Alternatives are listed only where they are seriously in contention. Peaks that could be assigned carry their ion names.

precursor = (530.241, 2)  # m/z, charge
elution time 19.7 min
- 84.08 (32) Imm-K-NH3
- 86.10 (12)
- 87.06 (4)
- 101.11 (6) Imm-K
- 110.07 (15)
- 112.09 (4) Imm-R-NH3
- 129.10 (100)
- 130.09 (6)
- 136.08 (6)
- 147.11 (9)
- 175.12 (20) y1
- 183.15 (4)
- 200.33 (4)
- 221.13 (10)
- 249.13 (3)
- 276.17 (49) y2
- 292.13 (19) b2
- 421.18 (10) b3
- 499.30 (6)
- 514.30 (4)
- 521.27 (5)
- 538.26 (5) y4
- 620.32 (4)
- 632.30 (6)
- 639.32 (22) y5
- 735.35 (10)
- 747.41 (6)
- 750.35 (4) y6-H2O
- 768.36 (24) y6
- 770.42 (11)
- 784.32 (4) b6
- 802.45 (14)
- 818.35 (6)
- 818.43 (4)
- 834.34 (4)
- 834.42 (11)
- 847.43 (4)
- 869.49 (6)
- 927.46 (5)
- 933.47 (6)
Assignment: M(+31.99)KETFDTR
Probability correct: 0.90
Not ruled out: none
Calculated monoisotopic mass: 1058.4703 Da
Share of listed intensity explained: 41%
Cleavages seen: 5 of 7
Order not fixed by the main ion series: M1-K2, F5-D6

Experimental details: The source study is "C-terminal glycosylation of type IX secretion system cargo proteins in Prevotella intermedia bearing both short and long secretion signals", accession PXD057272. This one is from Prevotella intermedia ATCC 25611 = DSM 20706. Experimental condition: strain: ATCC 25611; medium: brain-heart infusion and tryptic soy broth with hemin, vitamin K and cysteine; time: 24 h growth. The digesting enzyme was trypsin. The instrument in this experiment was Orbitrap Fusion Lumos.